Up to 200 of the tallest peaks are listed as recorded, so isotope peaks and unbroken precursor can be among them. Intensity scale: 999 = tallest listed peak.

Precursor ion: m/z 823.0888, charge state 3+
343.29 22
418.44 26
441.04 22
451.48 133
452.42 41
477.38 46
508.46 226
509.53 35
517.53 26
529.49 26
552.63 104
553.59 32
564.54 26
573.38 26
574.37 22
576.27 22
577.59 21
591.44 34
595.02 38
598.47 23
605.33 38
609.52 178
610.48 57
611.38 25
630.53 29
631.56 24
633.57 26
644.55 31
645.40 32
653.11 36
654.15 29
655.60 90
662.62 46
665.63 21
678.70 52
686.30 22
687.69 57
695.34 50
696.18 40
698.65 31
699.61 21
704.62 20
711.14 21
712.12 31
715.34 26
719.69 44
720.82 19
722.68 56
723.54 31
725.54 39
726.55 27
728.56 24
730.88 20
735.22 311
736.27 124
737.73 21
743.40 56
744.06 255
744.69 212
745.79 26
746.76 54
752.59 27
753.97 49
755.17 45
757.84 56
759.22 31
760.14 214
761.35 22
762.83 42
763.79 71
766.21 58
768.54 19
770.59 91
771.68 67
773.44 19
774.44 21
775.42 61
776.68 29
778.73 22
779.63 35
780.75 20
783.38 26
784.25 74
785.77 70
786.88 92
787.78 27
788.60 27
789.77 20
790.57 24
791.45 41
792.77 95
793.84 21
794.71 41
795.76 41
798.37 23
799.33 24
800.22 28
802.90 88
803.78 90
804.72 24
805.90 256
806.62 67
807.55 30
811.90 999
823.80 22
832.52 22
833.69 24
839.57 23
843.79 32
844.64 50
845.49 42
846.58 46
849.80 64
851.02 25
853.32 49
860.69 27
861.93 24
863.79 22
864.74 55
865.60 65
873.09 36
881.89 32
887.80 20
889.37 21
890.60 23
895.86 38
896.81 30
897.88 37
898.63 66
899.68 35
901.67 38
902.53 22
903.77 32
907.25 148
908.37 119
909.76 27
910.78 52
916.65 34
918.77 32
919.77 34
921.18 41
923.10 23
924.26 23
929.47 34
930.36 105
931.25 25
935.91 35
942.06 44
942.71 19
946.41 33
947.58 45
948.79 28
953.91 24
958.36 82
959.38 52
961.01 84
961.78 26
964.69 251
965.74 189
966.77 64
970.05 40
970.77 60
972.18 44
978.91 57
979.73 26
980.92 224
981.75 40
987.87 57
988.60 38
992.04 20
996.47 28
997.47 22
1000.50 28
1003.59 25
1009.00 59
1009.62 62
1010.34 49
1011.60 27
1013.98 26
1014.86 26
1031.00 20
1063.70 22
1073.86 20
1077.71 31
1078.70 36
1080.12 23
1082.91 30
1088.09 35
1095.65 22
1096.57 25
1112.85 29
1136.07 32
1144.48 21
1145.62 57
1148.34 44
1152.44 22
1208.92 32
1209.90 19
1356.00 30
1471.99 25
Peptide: RSELFEAFDLFDVQDFGK[TMTpro]
Conf.: 0.95
Runners-up: none
Mods: a TMTpro tag on K18
Chemical formula: C108[13C]7H168N24[15N]2O34
Theoretical neutral mass: 2466.2392 Da
Bond coverage: 6 of 17
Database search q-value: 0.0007
From protein: Proto-oncogene vav (VAV1, P15498)
Position in protein: 90-107
Interpreted peaks:
451.48 → y1
452.42 → y1 iso1
508.46 → y2
509.53 → y2 iso1
655.60 → y3
744.69 → y10(2+)
770.59 → y4
898.63 → y5
899.68 → y5 iso1
907.25 → b15(2+)
980.92 → b16(2+)

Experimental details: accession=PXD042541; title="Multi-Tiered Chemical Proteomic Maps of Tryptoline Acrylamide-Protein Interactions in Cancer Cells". The sample analysed here came from Homo sapiens. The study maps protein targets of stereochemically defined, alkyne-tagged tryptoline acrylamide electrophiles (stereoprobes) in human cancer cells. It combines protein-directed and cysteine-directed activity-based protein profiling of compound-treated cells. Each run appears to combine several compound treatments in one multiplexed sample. Conditions of this sample: strain: Ramos; material: cells. Protease: trypsin. How were the ions fragmented? By CID. Low-resolution MS/MS; allow 0.5 m/z on fragment masses.